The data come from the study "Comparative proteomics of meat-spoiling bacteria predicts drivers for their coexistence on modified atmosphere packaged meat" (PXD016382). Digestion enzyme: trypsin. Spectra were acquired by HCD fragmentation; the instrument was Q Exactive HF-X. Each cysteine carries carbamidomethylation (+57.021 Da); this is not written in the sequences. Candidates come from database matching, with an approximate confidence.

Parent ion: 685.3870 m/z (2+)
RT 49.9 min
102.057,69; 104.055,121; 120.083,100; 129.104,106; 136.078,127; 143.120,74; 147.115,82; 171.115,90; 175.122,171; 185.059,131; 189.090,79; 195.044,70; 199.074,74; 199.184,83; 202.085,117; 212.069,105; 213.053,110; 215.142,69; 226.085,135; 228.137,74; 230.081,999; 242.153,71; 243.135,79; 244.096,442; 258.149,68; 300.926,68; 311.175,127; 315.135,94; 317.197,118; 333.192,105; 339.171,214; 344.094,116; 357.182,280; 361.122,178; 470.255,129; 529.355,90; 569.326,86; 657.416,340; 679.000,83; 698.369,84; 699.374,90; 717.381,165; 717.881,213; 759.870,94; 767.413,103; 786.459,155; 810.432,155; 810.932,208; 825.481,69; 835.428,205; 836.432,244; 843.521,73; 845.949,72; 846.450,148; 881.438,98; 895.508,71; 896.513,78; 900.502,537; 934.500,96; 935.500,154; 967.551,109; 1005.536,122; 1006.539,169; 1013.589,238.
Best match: ENLLNEGALVAAR [almost certain, 99%]
Monoisotopic mass: 1368.7361 Da
Mass error: +17.0 ppm
Bond coverage: 8 of 12
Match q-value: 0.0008
Protein match: ATP-dependent zinc metalloprotease FtsH (ftsH, A0A1D2KGM4)
Protein positions: 382-394
Observed mass: 1368.759 Da
Cleavage: one end was not made by the enzyme
Order not shown by the fragments: E1-N2, G7-A8, L9-V10
Marked peaks:
102.057,69 (a1+); 104.055,121 (?); 120.083,100 (?); 129.104,106 (?); 136.078,127 (?); 143.120,74 (?); 147.115,82 (?); 171.115,90 (?); 175.122,171 (y1+); 185.059,131 (?); 189.090,79 (?); 195.044,70 (?); 199.074,74 (?); 199.184,83 (?); 202.085,117 (?); 212.069,105 (?); 213.053,110 (?); 215.142,69 (?); 226.085,135 (b2-H2O+); 228.137,74 (?); 230.081,999 (?); 242.153,71 (GAL internal); 243.135,79 (?); 244.096,442 (b2+); 258.149,68 (?); 300.926,68 (?); 311.175,127 (?); 315.135,94 (?); 317.197,118 (y3+); 333.192,105 (?); 339.171,214 (b3-H2O+); 344.094,116 (?); 357.182,280 (b3+); 361.122,178 (?); 470.255,129 (?); 529.355,90 (y5+); 569.326,86 (?); 657.416,340 (y7+); 679.000,83 (?); 698.369,84 (?); 699.374,90 (?); 717.381,165 (?); 717.881,213 (?); 759.870,94 (?); 767.413,103 (?); 786.459,155 (y8+); 810.432,155 (?); 810.932,208 (?); 825.481,69 (?); 835.428,205 (?); 836.432,244 (?); 843.521,73 (?); 845.949,72 (?); 846.450,148 (?); 881.438,98 (?); 895.508,71 (?); 896.513,78 (?); 900.502,537 (y9+); 934.500,96 (?); 935.500,154 (?); 967.551,109 (?); 1005.536,122 (?); 1006.539,169 (?); 1013.589,238 (y10+).